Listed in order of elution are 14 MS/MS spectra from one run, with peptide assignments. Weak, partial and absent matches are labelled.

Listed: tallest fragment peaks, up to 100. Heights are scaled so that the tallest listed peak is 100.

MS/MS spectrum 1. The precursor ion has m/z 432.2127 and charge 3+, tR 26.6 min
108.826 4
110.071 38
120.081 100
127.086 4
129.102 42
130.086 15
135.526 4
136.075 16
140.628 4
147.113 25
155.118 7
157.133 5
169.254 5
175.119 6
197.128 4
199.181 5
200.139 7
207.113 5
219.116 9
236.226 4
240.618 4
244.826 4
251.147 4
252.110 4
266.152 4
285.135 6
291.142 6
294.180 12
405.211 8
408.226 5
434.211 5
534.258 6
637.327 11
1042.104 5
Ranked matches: none found

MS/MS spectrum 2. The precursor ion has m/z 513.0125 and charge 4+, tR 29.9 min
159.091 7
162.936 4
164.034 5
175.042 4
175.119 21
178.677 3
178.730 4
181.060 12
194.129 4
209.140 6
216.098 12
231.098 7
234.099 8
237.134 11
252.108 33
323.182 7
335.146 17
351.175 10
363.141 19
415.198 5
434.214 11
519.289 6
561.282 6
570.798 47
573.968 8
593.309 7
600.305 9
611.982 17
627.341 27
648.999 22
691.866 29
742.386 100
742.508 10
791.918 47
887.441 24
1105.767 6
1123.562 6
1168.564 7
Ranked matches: unknown

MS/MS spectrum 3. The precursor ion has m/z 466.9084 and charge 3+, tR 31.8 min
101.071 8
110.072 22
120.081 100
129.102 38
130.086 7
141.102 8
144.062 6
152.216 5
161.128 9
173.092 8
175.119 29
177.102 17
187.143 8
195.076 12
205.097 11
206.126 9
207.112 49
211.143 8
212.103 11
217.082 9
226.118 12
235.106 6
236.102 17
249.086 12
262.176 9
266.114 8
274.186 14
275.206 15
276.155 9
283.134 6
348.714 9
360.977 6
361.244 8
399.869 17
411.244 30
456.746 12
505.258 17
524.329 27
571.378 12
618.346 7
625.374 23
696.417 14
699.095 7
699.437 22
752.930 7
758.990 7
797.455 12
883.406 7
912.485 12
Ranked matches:
- NPAGFDTATLHVR, probability 99%
Mods: none; Calculated mass: 1397.7052 Da; Precursor mass error: -1.3 ppm; Backbone bonds with an ion: 9 of 12
Marked peaks:
110.07	H immonium
120.08	F immonium
173.09	TA internal
175.12	y1+
177.10	GF-CO internal
195.08	b2-NH3+
205.10	GF internal
206.13	y3++
212.10	b2+
217.08	DT internal
226.12	PAG internal
266.11	b3-NH3+
274.19	y2+
348.71	y6++
411.24	y3+
456.75	y8++
524.33	y4+
625.37	y5+
696.42	y6+
797.46	y7+
912.49	y8+

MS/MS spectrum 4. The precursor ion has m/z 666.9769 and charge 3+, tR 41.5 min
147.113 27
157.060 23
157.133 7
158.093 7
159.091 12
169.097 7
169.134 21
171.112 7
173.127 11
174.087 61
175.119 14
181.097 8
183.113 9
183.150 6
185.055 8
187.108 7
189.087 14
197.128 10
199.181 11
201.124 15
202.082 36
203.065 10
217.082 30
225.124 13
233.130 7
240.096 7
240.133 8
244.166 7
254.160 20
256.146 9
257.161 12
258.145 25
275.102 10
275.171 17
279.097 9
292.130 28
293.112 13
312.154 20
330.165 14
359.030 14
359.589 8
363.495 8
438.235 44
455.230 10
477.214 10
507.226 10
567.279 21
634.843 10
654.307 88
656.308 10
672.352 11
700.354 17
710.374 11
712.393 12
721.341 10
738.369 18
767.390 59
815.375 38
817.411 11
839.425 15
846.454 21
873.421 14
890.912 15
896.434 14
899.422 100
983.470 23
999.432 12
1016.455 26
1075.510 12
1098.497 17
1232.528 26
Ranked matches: no reliable match

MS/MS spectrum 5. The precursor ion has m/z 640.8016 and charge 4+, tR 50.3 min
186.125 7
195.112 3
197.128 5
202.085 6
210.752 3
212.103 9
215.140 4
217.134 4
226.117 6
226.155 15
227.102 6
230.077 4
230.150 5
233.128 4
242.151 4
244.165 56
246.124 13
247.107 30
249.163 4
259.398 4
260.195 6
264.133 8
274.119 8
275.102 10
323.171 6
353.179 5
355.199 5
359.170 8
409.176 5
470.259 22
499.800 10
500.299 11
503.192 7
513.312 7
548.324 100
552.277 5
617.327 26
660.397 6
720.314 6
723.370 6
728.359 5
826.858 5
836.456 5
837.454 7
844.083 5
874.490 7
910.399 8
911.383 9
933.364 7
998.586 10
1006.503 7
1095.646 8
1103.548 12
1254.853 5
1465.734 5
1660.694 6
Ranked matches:
- QYGGDGKEDMTKFPNFQFPEPK, probability 60%
Marked peaks:
226.16	y2-H2O+
230.08	GGD internal
244.17	y2+
264.13	a2+
274.12	b2-H2O+
275.10	b2-NH3+
355.20	y3-H2O+
359.17	FPN internal
409.18	b8-H2O++
470.26	y4+
503.19	b5-H2O+
552.28	y9++
617.33	y5+
720.31	b13-H2O++
728.36	y6-NH3+
933.36	b9-NH3+
1006.50	y8+
1103.55	y9+

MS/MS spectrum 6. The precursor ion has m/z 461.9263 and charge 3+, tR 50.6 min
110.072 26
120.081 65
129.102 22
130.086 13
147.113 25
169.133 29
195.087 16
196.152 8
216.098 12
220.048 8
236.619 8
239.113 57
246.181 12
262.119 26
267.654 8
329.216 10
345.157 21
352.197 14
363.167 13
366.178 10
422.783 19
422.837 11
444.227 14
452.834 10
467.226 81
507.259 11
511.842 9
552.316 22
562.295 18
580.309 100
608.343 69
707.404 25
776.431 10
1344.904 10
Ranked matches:
- THLDLPVFNTVK, probability 99%
Mods: none; Calculated mass: 1382.7558 Da; Precursor mass error: +0.9 ppm; Backbone bonds with an ion: 8 of 11
Marked peaks:
110.07	H immonium
120.08	F immonium
129.10	y1-H2O+
130.09	y1-NH3+
147.11	y1+
216.10	NT internal
239.11	b2+
246.18	y2+
262.12	FN internal
329.22	y3-H2O+
345.16	FNT-H2O internal
352.20	b3+
363.17	FNT internal
366.18	HLD internal
467.23	b4+
552.32	a5+
562.30	b5-H2O+
580.31	b5+
608.34	y5+
707.40	y6+
776.43	b7+

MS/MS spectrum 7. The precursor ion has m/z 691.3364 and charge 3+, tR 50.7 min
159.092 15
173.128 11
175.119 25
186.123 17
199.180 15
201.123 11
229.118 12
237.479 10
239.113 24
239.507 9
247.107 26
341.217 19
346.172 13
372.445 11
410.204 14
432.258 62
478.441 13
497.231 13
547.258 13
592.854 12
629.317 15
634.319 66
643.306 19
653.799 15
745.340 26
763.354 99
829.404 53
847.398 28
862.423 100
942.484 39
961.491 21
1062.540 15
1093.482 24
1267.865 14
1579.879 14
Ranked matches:
- DGDKVQGFYTVVESDGSLR, probability 99%
Mods: none; Calculated mass: 2070.9858 Da; Precursor mass error: +0.8 ppm; Backbone bonds with an ion: 9 of 18
Marked peaks:
173.13	TV-CO internal
175.12	y1+
201.12	TV internal
229.12	VE internal
432.26	y4+
497.23	b5-H2O+
547.26	b10-H2O++
634.32	y6+
643.31	b6+
745.34	y7-H2O+
763.35	y7+
847.40	b8+
862.42	y8+
961.49	y9+
1062.54	y10+
1093.48	b10-H2O+

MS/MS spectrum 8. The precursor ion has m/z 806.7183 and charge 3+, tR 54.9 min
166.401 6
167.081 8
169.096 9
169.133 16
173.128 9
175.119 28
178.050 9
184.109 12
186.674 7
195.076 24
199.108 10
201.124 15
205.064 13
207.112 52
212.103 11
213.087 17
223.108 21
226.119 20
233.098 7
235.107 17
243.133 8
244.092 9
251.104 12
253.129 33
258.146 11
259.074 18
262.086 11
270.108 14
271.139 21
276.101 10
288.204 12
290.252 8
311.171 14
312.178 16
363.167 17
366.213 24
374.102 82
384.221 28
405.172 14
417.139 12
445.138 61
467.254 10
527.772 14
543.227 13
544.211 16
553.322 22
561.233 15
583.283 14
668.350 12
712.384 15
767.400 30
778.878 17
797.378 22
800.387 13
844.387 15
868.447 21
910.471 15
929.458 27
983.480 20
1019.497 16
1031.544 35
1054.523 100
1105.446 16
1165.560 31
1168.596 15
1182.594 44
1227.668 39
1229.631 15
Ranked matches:
- QM[Oxidation]DAVTSIGM[Oxidation]GLQGSLEDQLHR, probability 99%
Mods: oxidation on M2 and oxidation on M10; Calculated mass: 2417.1315 Da; Precursor mass error: +0.6 ppm; Backbone bonds with an ion: 11 of 21
Marked peaks:
173.13	VT-CO internal
175.12	y1+
201.12	VT internal
205.06	GM[Oxidation] internal
212.10	b2-CH4SO+
243.13	LE internal
244.09	DQ internal
258.15	SIG internal
259.07	b2-NH3+
262.09	GM[Oxidation]G internal
276.10	b2+
312.18	y2+
374.10	b3-NH3+
445.14	b4-NH3+
527.77	y9++
543.23	b5-H2O+
544.21	b5-NH3+
553.32	y4+
561.23	b5+
583.28	y10-NH3++
668.35	y5+
778.88	y14++
797.38	y6+
844.39	b8-H2O+
910.47	y7+
929.46	y17++
1054.52	y9+
1105.45	b11-H2O+
1165.56	y10-NH3+
1182.59	y10+

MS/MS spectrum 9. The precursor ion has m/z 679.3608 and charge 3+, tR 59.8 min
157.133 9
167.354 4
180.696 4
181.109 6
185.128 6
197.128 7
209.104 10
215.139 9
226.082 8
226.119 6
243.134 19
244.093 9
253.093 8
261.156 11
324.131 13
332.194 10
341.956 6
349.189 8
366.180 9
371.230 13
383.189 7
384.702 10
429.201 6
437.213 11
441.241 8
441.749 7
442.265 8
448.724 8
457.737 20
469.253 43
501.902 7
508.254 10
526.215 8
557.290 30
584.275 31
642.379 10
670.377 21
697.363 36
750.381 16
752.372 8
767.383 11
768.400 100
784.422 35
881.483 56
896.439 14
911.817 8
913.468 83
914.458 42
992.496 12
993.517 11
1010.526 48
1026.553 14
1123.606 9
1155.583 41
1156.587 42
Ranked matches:
- KVEAENIEPLRSIGHESK, probability 80%
Marked peaks:
324.13	GHE internal
429.20	VEAE internal
437.21	IGHE internal
448.72	b8-NH3++
557.29	b5+
767.38	b7-NH3+
784.42	b7+
896.44	b8-NH3+
913.47	b8+
992.50	b9-H2O+
1010.53	b9+
1026.55	y9+
1123.61	b10+

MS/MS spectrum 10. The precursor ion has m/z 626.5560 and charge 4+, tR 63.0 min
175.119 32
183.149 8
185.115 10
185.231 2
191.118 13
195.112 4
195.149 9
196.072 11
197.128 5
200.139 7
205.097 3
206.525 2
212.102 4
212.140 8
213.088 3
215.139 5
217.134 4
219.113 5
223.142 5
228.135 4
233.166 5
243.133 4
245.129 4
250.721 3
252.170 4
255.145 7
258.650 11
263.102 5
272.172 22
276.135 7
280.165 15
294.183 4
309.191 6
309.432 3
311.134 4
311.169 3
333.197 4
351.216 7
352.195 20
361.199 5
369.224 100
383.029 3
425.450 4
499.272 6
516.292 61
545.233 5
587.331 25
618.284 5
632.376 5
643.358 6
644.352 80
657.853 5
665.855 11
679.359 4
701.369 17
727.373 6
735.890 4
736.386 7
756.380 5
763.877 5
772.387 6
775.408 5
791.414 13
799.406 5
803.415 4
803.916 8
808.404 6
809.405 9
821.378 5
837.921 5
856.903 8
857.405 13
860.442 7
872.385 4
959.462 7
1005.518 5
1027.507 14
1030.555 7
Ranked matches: unassigned

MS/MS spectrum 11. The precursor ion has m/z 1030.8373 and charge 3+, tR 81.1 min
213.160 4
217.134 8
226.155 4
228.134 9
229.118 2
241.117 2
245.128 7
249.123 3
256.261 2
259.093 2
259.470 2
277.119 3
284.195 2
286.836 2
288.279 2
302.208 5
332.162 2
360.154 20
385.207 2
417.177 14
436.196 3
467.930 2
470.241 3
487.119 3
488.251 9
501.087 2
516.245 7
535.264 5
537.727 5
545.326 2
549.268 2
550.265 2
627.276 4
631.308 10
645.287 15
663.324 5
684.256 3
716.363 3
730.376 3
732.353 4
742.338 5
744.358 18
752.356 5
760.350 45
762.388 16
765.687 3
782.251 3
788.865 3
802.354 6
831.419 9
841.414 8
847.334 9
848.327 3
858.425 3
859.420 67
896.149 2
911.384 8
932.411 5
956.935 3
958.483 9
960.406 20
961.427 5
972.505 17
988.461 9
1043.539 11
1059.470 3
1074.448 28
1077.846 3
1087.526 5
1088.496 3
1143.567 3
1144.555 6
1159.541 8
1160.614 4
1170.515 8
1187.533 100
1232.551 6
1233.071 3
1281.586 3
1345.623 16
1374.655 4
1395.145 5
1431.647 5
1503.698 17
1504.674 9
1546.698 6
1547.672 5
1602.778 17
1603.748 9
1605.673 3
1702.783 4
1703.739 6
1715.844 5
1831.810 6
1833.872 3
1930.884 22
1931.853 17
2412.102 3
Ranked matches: no confident match

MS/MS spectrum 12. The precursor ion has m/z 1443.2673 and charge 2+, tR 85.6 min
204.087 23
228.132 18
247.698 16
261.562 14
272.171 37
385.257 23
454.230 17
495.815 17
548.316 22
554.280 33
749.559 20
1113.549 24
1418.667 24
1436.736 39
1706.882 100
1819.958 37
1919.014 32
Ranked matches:
- INPELVDSVVIGNVLANTSSDSIYLPR, probability 90%
Mods: none; Calculated mass: 2884.5182 Da; Precursor mass error: +0.6 ppm; Backbone bonds with an ion: 9 of 26
Marked peaks:
228.13	b2+
272.17	y2+
385.26	y3+
454.23	b4+
548.32	y4+
554.28	PELVD internal
1436.74	y13+
1706.88	y16+
1819.96	y17+
1919.01	y18+

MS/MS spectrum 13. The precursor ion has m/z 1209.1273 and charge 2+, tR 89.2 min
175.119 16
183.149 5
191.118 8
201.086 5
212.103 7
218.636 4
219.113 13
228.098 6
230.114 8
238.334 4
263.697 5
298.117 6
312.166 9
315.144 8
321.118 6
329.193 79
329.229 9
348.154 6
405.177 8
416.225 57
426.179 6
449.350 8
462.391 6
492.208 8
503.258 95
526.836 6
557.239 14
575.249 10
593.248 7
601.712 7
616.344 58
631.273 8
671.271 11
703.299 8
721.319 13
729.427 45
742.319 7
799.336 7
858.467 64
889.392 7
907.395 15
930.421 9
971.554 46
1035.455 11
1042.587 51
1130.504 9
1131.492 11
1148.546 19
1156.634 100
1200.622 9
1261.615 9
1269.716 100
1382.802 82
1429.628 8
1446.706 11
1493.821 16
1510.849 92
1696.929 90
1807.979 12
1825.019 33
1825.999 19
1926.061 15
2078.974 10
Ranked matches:
- FAEGSTQWQLLNAIELLSSPGR, probability 99%
Mods: none; Calculated mass: 2416.2387 Da; Precursor mass error: +0.6 ppm; Backbone bonds with an ion: 19 of 21
Marked peaks:
175.12	y1+
191.12	a2+
201.09	AE internal
212.10	TQ-H2O internal
219.11	b2+
230.11	TQ internal
312.17	y3-NH3+
315.14	QW internal
329.19	y3+
348.15	b3+
405.18	b4+
416.23	y4+
492.21	b5+
503.26	y5+
575.25	b6-H2O+
616.34	y6+
703.30	b7-H2O+
721.32	b7+
729.43	y7+
858.47	y8+
889.39	b8-H2O+
907.40	b8+
971.55	y9+
1035.46	b9+
1042.59	y10+
1148.55	b10+
1156.63	y11+
1200.62	precursor-NH3++
1261.62	b11+
1269.72	y12+
1382.80	y13+
1446.71	b13+
1493.82	y14-NH3+
1510.85	y14+
1696.93	y15+
1807.98	y16-NH3+
1825.02	y16+
1926.06	y17+

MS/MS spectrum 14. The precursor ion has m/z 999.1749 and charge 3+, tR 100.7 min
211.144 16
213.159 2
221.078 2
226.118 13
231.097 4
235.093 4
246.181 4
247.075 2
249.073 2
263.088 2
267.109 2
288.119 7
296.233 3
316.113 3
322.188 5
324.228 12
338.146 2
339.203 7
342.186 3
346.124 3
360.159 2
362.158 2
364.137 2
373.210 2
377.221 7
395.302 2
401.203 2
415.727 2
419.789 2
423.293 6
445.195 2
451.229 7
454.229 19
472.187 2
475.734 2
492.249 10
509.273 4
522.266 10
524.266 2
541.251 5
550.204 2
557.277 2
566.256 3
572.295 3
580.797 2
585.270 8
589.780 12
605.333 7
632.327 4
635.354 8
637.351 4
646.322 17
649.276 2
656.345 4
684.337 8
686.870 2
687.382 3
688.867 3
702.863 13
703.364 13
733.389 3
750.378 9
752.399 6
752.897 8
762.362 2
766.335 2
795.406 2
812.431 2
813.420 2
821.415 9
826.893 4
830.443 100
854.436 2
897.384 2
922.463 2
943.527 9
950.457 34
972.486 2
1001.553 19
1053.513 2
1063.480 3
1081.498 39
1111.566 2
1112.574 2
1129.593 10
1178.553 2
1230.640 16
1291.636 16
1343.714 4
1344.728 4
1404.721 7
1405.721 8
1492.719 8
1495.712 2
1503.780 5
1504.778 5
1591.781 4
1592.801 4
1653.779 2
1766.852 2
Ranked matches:
- AIHEALDAEMPLIVC[Methylthio]ITEGIPQLDMVK, probability 99%
Mods: methylthio (MMTS) blocking on C15; Calculated mass: 2994.4938 Da; Precursor mass error: +3.0 ppm; Backbone bonds with an ion: 22 of 26
Marked peaks:
211.14	PL internal
213.16	IV internal
221.08	VC[Methylthio]-CO internal
226.12	b4++
231.10	TE internal
235.09	C[Methylthio]I-CO internal
246.18	y2+
247.08	DM internal
249.07	VC[Methylthio] internal
263.09	C[Methylthio]I internal
267.11	HE internal
288.12	TEG internal
316.11	DAE internal
322.19	b3+
324.23	PLI internal
338.15	HEA internal
339.20	IPQ internal
342.19	MPL internal
346.12	C[Methylthio]IT-H2O internal
360.16	LDM internal
362.16	IVC[Methylthio] internal
364.14	C[Methylthio]IT internal
377.22	y3+
401.20	ITEG internal
415.73	y7++
423.29	PLIV internal
451.23	b4+
454.23	PQLD internal
475.73	b9++
492.25	y4+
522.27	b5+
541.25	b10++
572.30	PLIVC[Methylthio] internal
585.27	PQLDM internal
589.78	b11++
605.33	y5+
635.35	b6+
646.32	b12++
684.34	PQLDMV internal
702.86	b13++
703.36	b13++ isotope
733.39	y6+
750.38	b7+
752.40	b14++
752.90	b14++ isotope
812.43	y7-H2O+
813.42	y7-NH3+
821.42	b8+
826.89	b15++
830.44	y7+
922.46	a9+
943.53	y8+
950.46	b9+
1063.48	b10-H2O+
1081.50	b10+
1112.57	y10-NH3+
1129.59	y10+
1178.55	b11+
1230.64	y11+
1291.64	b12+
1343.71	y12+
1344.73	y12+ isotope
1404.72	b13+
1405.72	b13+ isotope
1492.72	y13+
1503.78	b14+
1504.78	b14+ isotope
1591.78	y14+

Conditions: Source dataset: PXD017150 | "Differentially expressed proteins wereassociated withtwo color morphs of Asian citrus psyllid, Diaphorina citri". The sample is from Diaphorina citri. The study compares protein profiles of blue and non-blue (gray and yellow) color morphs of the Asian citrus psyllid, which differ in flight capacity and in how efficiently they transmit the Huanglongbing-associated bacterium. It also asks how infection with that bacterium changes the abundance of immunity-related proteins in each morph. Peptides were produced with trypsin as the protease. MS instrument: Q Exactive.